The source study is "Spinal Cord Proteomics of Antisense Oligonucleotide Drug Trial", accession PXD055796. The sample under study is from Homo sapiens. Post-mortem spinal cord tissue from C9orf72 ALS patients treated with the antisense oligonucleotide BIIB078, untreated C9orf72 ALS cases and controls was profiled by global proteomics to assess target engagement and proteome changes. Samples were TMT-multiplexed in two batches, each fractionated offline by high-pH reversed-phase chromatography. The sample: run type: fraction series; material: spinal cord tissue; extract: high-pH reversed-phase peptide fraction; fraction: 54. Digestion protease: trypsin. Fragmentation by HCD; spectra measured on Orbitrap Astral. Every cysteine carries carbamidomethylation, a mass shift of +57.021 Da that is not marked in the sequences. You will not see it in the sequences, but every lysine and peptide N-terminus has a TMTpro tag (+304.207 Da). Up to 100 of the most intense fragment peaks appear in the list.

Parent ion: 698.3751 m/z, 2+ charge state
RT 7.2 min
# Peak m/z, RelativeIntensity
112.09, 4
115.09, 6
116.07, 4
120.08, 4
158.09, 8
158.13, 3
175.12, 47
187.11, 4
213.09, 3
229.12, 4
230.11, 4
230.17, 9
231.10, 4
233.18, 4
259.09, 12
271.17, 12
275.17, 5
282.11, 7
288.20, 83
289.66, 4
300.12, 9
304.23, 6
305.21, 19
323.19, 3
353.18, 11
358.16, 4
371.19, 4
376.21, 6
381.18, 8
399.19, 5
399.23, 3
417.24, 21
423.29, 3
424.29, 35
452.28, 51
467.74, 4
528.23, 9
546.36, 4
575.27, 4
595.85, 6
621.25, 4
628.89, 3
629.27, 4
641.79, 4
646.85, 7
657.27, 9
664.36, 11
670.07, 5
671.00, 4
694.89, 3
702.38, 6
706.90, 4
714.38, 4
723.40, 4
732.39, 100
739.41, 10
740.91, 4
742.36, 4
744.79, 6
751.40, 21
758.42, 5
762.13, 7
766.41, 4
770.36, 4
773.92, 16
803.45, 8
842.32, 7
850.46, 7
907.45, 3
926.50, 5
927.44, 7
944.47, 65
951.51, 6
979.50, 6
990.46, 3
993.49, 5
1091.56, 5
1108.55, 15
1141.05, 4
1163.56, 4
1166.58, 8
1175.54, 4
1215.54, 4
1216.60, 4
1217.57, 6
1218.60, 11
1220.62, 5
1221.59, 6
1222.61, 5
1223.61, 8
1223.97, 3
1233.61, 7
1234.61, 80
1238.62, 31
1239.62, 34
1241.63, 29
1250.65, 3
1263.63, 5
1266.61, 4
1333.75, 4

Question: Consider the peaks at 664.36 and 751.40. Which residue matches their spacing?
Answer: The match is serine (S): gap 87.04, residue mass 87.03.

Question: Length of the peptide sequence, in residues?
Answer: 9 residues.

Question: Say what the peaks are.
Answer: y1 +R 175.12 | y2 +L 288.20 | y3 +E 417.24 | y6 +SVE 732.39 | y8 +PD 944.47 | b1 +F 452.28 | b3 +PD 664.36 | b4 +S 751.40 | b5 +V 850.46 | b6 +E 979.50 | b7 +E 1108.55 | y1-17 158.09 | y2-17 271.17 | y3-18 399.23 | y6-18 714.38 | y8-17 927.44 | a1 424.29 | a4 723.40 | a6 951.51 | int SV 187.11 | int PD 213.09 | int VE 229.12 | int EE-28 231.10 | int EE 259.09 | int PDS-18 282.11 | int PDS 300.12 | int VEE 358.16 | int PDSV 399.19 | int PDSVE 528.23 | int PDSVEE 657.27 | imm(R-17) 112.09 | imm(F) 120.08 | whole tag 305.21

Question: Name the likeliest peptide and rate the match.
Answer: FPDSVEELR
Confidence: 99%

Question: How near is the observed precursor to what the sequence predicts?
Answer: The deviation from the calculated m/z of 698.3756 is -0.7 ppm.

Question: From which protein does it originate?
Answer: Mitochondrial import receptor subunit TOM34 (TOMM34, Q15785), residues 5 to 13.

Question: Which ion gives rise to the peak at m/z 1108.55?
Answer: m/z 1108.55 corresponds to b7, i.e. the first 7 residues (FPDSVEE), charge 1+.